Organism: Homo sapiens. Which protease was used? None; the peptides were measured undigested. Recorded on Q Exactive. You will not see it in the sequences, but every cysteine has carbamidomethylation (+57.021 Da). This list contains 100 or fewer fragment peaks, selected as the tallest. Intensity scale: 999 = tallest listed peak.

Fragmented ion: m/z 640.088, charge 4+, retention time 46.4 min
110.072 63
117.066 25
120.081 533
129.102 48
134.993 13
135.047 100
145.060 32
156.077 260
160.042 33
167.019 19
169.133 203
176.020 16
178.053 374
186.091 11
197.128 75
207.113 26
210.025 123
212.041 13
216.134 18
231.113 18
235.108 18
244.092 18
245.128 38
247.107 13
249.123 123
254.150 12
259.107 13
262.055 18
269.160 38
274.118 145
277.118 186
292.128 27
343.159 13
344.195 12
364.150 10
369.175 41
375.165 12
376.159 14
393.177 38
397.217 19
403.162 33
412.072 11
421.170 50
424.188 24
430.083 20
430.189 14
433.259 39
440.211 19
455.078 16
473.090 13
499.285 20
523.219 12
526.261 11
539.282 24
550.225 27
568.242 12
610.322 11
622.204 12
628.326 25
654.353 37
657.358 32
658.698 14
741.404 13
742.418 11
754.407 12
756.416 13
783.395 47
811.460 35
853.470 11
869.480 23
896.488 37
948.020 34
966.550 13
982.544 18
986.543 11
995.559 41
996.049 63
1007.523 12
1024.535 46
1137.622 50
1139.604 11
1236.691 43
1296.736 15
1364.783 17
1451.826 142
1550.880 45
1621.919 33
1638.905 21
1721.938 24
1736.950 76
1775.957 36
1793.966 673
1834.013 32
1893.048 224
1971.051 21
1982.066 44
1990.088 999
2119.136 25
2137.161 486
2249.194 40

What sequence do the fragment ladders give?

Converting the precursor at m/z 640.088 (4+) to neutral mass gives 2556.323 Da.

The y ions, taken from the C-terminus, build up from water plus a proton (19.018):
y1 156.077: +137.059 = H
y2 269.160: +113.083 = L/I
y 397.217: +128.057 = perhaps Q, or A + G (order unknown)
y 526.261: +129.044 = E
y 654.353: +128.092 = K
y 783.395: +129.042 = E
y 896.488: +113.093 = L/I
y 1024.535: +128.047 = Q
y 1137.622: +113.087 = L/I
y 1236.691: +99.069 = V
y 1364.783: +128.092 = K
y 1451.826: +87.043 = S
y 1550.880: +99.054 = V
y 1621.919: +71.039 = A
y 1736.950: +115.031 = D
y 1793.966: +57.016 = G
y 1893.048: +99.082 = V
y 1990.088: +97.040 = P
y 2137.161: +147.073 = F
What is left from the last y ion to MH+: 420.17 = an unresolved gap

Beginning at a proton (1.007), read the b ions from the N-terminus:
b2 145.060: +144.053 = perhaps G + S (order unknown)
b3 292.128: +147.068 = F
b4 421.170: +129.042 = E
b5 568.242: +147.072 = F

Combined: [144.053]FEFPVGDAVSKVLQLEKE[128.057]LH. These steps give only the mass of each gap. Each L may be isoleucine.

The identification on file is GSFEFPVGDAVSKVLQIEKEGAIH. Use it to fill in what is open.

144.053 = GS (calculated 144.053)
128.057 = GA (calculated 128.059)
Calculated mass 2556.322 Da; observed 2556.323 Da.

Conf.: firm
Fragment matches: 1990.088 (y19), 1793.966 (y17), 120.081 (imm(F)), 2137.161 (y20), 156.077 (y1), 1893.048 (y18), 169.133 (int(PV-28)), 277.118 (int(FE)), 274.118 (b3-18), 1451.826 (y13), 249.123 (int(FE-28)), 1736.950 (y16), 197.128 (int(PV)), 110.072 (imm(H)), 1137.622 (y10), 421.170 (b4), 783.395 (y7), 1024.535 (y9), 1550.880 (y14), 1236.691 (y11), 369.175 (int(PVGD)), 995.559 (y19(2+)), 2249.194 (y21-17), 269.160 (y2), 245.128 (int(FP)), 393.177 (a4), 654.353 (y6), 896.488 (y8), 1775.957 (y17-18), 811.460 (y15(2+)), 1621.919 (y15), 403.162 (b4-18), 145.060 (b2), 292.128 (b3), 550.225 (b5-18), 207.113 (int(SF-28)), 2119.136 (y20-18), 117.066 (a2), 424.188 (int(FEF)), 539.282 (int(PVGDAV)), 499.285 (int(QIEK)), 397.217 (y4), 440.211 (int(PVGDA)), 216.134 (int(SK)), 244.092 (int(GDA)), 235.108 (int(SF)), 1364.783 (y12), 343.159 (int(VGDA)), 259.107 (int(FE-18)), 568.242 (b5), 344.195 (int(FPV)), 254.150 (int(PVG)), 1007.523 (y9-17), 986.543 (y19-18(2+)), 526.261 (y5), 364.150 (int(SFE))